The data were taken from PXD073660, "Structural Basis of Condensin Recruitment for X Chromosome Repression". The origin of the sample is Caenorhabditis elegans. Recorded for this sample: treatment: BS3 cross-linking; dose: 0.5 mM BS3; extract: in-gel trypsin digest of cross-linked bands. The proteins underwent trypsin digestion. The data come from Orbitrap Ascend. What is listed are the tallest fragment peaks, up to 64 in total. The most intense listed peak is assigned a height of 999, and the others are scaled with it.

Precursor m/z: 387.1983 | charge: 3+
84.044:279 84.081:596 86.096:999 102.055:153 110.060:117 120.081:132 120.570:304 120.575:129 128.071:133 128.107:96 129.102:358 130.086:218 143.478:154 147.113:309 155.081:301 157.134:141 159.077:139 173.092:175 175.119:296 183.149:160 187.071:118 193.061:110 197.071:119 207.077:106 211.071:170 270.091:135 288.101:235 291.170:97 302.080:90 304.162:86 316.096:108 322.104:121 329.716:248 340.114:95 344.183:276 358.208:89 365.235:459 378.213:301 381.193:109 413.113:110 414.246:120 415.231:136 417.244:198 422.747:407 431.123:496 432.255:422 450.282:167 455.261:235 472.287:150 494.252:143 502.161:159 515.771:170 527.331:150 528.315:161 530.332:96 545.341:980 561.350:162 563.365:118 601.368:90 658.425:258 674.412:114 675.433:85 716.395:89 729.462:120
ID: [Delta:H(2)C(2)]-EC[Carbamidomethyl]DALIREK (confidence 0.90)
Mass error: +2.4 ppm; Bonds covered: 6 of 8; Taxon: Caenorhabditis elegans; Precursor neutral mass: 1158.573 Da; Stretches of unproven order: E1-C2, R7-E8
Peak annotations:
ion	m/z
L/I immonium	86.096
y4	545.341
K-NH3 immonium	84.081
b3	431.123
y6²⁺	365.235
y3	432.255
y7²⁺	422.747
y1-H2O	129.102
y1	147.113
E-H2O immonium	84.044
y5	658.425
y5²⁺	329.716
a2	288.101
y1-NH3	130.086
y4-NH3	528.315
b4	502.161
E immonium	102.055
y4-H2O	527.331
y8-NH3²⁺	494.252
int. DA-CO	159.077
y3-NH3	415.231
a1	128.071
y6	729.462
y3-H2O	414.246
int. DA	187.071
b3-H2O	413.113
precursor-H2O³⁺	381.193
b2	316.096